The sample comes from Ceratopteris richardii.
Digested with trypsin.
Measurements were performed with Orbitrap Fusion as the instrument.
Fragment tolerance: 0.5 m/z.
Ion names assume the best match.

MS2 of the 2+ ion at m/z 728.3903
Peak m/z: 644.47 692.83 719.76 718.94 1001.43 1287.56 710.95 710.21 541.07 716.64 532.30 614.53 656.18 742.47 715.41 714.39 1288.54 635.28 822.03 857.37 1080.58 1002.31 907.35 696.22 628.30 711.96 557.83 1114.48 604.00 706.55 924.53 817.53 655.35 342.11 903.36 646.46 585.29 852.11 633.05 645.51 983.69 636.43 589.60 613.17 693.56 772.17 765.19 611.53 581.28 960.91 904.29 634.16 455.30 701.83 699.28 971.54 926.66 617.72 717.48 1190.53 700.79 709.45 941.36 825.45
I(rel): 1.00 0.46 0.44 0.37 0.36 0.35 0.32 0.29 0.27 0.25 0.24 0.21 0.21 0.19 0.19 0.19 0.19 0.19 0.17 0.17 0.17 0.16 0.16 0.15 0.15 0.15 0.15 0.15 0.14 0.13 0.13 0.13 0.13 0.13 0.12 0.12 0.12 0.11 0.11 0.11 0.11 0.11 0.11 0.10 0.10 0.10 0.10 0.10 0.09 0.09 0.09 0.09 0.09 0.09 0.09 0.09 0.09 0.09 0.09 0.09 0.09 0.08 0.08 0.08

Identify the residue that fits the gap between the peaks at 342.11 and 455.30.
The match is leucine or isoleucine (L/I): gap 113.19, residue mass 113.08.

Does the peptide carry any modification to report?
Modifications to report: none.

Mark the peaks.
719.76 = parent-H2O²⁺, 1001.43 = y11, 532.30 = y6, 614.53 = y13²⁺, 742.47 = y8, 714.39 = b7, 857.37 = y9, 1002.31 = y11 M+1, 628.30 = y7-NH3, 557.83 = y12²⁺, 1114.48 = y12, 924.53 = b9, 342.11 = b3, 581.28 = b6-H2O, 455.30 = b4

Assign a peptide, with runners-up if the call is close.
DILLGSDPLPSSGGK, near certain

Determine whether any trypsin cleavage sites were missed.
Zero.

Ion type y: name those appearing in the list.
y6, y8, y9, y11, y12 and y13.

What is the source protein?
non-specific serine/threonine protein kinase (KP509_28G040500, A0A8T2RD47), residues 107 to 121.